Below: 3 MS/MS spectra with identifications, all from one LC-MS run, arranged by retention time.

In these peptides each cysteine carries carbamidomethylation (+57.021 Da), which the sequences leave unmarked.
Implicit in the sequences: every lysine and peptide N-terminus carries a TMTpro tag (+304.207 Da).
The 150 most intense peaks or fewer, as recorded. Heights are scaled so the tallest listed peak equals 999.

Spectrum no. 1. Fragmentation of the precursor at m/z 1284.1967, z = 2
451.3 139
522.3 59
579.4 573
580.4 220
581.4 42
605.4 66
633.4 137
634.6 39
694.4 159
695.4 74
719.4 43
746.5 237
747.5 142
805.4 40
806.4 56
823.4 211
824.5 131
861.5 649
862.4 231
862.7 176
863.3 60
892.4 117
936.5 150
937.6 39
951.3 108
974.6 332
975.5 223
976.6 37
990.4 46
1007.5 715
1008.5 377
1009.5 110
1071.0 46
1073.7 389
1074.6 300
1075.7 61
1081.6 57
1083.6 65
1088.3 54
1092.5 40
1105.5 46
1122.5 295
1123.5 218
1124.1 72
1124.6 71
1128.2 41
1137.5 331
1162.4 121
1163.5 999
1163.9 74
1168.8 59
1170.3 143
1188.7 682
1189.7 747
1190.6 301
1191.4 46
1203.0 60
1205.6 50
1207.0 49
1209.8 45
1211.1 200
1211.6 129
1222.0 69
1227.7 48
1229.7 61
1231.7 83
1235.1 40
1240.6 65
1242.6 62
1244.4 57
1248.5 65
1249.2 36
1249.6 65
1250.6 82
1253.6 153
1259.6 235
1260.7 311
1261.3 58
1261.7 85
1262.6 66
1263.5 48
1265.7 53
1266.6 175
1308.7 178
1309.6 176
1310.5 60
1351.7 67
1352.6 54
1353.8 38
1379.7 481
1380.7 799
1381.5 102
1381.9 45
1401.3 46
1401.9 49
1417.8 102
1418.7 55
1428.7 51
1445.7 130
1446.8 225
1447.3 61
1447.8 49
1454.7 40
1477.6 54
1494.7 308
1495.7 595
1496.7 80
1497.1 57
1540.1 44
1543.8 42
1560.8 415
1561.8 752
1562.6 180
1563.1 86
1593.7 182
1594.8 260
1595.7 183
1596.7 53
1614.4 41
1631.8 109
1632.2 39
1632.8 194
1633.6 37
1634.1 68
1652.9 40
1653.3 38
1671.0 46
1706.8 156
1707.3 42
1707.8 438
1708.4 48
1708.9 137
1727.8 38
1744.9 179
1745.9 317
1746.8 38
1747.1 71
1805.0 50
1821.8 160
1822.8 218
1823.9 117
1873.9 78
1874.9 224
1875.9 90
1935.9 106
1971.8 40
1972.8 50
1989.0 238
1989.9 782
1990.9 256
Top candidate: GTGLIDIVDAWDAIEDGAK (confident)
Chemical formula: C102[13C]14H185N23[15N]4O37
Stretches of unproven order: G1-L4
Assigned peaks:
451.3 → y1
522.3 → y2
579.4 → y3
580.4 → y3 M+1
605.4 → a4
633.4 → b4
694.4 → y4
695.4 → y4 M+1
746.5 → b5
747.5 → b5 M+1
805.4 → y5-H2O
806.4 → y5-NH3
823.4 → y5
824.5 → y5 M+1
861.5 → b6
862.4 → b6 M+1
936.5 → y6
937.6 → y6 M+1
974.6 → b7
975.5 → b7 M+1
1007.5 → y7
1008.5 → y7 M+1
1073.7 → b8
1074.6 → b8 M+1
1105.5 → y8-NH3
1122.5 → y8
1123.5 → y8 M+1
1188.7 → b9
1231.7 → a10
1259.6 → b10
1308.7 → y9
1309.6 → y9 M+1
1379.7 → y10
1417.8 → a11
1445.7 → b11
1477.6 → y11-NH3
1494.7 → y11
1560.8 → b12
1593.7 → y12
1631.8 → b13
1706.8 → y13
1744.9 → b14
1821.8 → y14
1822.8 → y14 M+1
1873.9 → b15
1989.0 → b16

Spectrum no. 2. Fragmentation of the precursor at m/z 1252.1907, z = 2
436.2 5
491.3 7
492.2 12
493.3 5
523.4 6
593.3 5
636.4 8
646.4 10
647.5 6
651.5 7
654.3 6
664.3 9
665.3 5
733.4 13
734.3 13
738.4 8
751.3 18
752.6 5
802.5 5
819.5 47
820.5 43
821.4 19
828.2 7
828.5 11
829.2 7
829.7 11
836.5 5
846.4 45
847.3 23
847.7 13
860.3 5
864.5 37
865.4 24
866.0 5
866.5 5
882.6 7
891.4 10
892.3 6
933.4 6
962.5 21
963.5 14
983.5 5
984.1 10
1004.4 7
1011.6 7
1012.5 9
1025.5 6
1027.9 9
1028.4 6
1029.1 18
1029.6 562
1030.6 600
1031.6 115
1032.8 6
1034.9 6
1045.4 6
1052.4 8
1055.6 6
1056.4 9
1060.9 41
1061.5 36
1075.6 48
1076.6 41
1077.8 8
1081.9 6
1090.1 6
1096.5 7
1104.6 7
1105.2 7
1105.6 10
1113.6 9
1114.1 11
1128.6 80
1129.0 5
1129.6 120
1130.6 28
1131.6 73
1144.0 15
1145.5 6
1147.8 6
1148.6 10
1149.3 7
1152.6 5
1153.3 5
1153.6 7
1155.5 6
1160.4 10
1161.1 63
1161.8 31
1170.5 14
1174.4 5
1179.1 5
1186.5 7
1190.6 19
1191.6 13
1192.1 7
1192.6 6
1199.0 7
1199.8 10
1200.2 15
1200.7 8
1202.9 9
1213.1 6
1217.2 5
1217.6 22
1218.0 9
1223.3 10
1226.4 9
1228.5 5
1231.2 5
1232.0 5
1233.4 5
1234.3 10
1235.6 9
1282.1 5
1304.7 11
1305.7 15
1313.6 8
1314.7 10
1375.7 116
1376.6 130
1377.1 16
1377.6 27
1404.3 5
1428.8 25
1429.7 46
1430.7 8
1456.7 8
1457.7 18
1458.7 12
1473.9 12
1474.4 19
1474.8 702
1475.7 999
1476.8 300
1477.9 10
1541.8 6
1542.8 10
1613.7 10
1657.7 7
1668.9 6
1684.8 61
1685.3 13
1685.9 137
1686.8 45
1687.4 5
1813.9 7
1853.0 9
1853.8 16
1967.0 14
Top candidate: WTVEAAIDNAVPLPAITASLF (probable)
Chemical formula: C111[13C]7H184N24[15N]2O33
Stretches of unproven order: W1-E4, D8-A10, P12-L13, P14-F21
Assigned peaks:
819.5 → y8
820.5 → b4
821.4 → b4 M+1
962.5 → b6
963.5 → b6 M+1
1029.6 → y10
1075.6 → b7
1076.6 → b7 M+1
1128.6 → y11
1375.7 → b10
1428.8 → y14
1474.8 → b11
1684.8 → b13

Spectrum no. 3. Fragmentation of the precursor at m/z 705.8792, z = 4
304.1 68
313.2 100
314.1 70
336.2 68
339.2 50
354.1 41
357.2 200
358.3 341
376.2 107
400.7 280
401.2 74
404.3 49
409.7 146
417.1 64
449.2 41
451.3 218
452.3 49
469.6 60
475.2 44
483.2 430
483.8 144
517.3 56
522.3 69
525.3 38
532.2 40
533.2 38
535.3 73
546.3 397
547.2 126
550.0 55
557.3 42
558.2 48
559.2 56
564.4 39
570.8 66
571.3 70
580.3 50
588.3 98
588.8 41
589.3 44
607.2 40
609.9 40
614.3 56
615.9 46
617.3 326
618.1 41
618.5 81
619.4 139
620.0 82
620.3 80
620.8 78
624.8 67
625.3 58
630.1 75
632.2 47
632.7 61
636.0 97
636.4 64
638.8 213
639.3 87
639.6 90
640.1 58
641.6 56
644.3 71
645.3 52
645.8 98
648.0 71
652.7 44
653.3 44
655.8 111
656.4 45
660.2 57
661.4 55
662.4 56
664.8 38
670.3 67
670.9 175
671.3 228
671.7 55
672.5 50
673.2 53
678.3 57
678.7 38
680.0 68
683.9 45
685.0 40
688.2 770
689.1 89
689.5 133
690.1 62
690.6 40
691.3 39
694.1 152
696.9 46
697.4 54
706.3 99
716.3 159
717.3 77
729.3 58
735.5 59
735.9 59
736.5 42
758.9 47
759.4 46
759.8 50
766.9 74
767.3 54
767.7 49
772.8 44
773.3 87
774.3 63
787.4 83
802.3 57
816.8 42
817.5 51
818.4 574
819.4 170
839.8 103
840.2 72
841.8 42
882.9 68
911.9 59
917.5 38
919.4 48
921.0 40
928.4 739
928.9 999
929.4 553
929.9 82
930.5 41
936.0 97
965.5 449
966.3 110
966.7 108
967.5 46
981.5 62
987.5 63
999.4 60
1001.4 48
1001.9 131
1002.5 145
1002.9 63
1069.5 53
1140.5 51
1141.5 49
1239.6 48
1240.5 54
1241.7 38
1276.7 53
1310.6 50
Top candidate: VIATEFPDVPAEFLAEAVAEIER (confident)
Chemical formula: C123[13C]7H203N27[15N]2O40
Stretches of unproven order: P7-V9, P10-L14, A15-E16, E20-I21, E22-R23
Assigned peaks:
304.1 → y2
404.3 → b1
409.7 → b5++
483.2 → b6++
517.3 → b2
546.3 → y4
547.2 → y4 M+1
588.3 → b3
617.3 → y5
638.8 → b9++
689.5 → b4
716.3 → y6
717.3 → y6 M+1
773.3 → y14++
787.4 → y7
818.4 → b5
819.4 → b5 M+1
928.9 → y17++
965.5 → b6
987.5 → y9
1002.5 → y18++
1276.7 → b9

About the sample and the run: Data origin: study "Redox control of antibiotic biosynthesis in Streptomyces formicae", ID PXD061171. Origin (species): Streptomyces formicae. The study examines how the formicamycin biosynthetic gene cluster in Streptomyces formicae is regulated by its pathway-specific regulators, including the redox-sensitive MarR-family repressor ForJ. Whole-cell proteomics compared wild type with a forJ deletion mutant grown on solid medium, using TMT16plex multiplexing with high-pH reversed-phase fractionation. Protein cleavage by trypsin. Measured on Orbitrap Eclipse (CID). Fragment tolerance: 0.5 m/z.